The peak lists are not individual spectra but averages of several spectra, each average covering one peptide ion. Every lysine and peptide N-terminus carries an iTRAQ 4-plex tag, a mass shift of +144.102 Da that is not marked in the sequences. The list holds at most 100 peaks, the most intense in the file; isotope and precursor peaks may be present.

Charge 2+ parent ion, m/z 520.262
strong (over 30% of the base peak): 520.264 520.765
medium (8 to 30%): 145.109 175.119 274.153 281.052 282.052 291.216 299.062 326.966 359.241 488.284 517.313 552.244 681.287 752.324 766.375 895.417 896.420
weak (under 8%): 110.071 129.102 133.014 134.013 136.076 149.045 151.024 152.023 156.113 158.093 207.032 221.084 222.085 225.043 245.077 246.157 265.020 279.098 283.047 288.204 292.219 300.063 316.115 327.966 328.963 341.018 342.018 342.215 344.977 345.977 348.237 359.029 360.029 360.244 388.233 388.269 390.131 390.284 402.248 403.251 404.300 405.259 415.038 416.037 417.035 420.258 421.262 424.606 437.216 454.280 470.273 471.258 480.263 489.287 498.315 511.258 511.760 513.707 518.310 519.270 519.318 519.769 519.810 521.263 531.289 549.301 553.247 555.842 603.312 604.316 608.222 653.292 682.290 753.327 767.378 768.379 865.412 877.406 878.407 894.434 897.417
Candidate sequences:
#1 EYDEAIR [0.99]
Modifications: only the fixed ones
Formula: C42[13C]3H70N11[15N]O16
Intensity explained: 58%
Backbone bonds with an ion: 6 of 6
Protein: Hsp70-Hsp90 organising protein (HOP, Q8ILC1)
Location: 400-406
Organism: Plasmodium falciparum
Order not fixed by the main ion series: none
Matched peaks: y1+ = 175.119, y2+ = 288.204, y3+ = 359.241, y4+ = 488.284, y5+ = 603.312, y6+ = 766.375, b1+ = 274.153, b2+ = 437.216, b3+ = 552.244, b4+ = 681.287, b5+ = 752.324, b6+ = 865.412, y1-NH3+ = 158.093, y3-NH3+ = 342.215, y4-H2O+ = 470.273, y4-NH3+ = 471.258, a1+ = 246.157, a4+ = 653.292, precursor-H2O++ = 511.258, precursor++ = 520.264, internal-DE = 245.077, internal-YD = 279.098, internal-DEA = 316.115, Y immonium = 136.076, whole tag = 145.109, y3+ iso1 = 360.244, y4+ iso1 = 489.287, precursor-H2O++ iso1 = 511.760, precursor++ iso1 = 520.765, precursor++ iso2 = 521.263, b3+ iso1 = 553.247, y5+ iso1 = 604.316, b4+ iso1 = 682.290, b5+ iso1 = 753.327, y6+ iso1 = 767.378, y6+ iso2 = 768.379

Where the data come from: The specimen is from Plasmodium falciparum. Fragmented using HCD.